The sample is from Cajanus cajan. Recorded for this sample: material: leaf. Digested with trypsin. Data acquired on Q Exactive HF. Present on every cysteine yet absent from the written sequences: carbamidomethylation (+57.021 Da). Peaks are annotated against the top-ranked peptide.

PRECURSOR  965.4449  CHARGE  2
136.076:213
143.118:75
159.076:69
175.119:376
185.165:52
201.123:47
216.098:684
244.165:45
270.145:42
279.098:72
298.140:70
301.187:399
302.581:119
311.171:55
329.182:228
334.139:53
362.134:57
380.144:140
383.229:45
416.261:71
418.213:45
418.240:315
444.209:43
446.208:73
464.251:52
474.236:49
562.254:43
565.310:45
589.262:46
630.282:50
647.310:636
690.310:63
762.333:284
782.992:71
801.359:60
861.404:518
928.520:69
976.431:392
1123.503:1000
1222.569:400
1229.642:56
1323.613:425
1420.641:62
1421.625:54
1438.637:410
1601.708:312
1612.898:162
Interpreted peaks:
136.076 → imm. Y
159.076 → b2
175.119 → y1
201.123 → int(TV)
216.098 → b3
279.098 → int(YD)
301.187 → a4
311.171 → b4-H2O
329.182 → b4
362.134 → int(YDT-H2O)
380.144 → int(YDT)
418.240 → y3
474.236 → b5-H2O
562.254 → y9(2+)
589.262 → b6-H2O
630.282 → y5-NH3
647.310 → y5
690.310 → b7-H2O
762.333 → y6
801.359 → y13(2+)
861.404 → y7
976.431 → y8
1123.503 → y9
1222.569 → y10
1323.613 → y11
1420.641 → y12-H2O
1421.625 → y12-NH3
1438.637 → y12
1601.708 → y13
Best candidate: TGGLYDTVFDVDNDKDR
Conf.: secure, 99%
Molecular formula: C82H124N22O32; Theoretical neutral mass: 1928.8752 Da; Explained intensity: 86%; Bond coverage: 13 of 16; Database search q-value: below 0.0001; Species: Cajanus cajan; Precursor neutral mass: 1928.875 Da; Order not shown by the fragments: T1-G2, N13-D14, K15-D16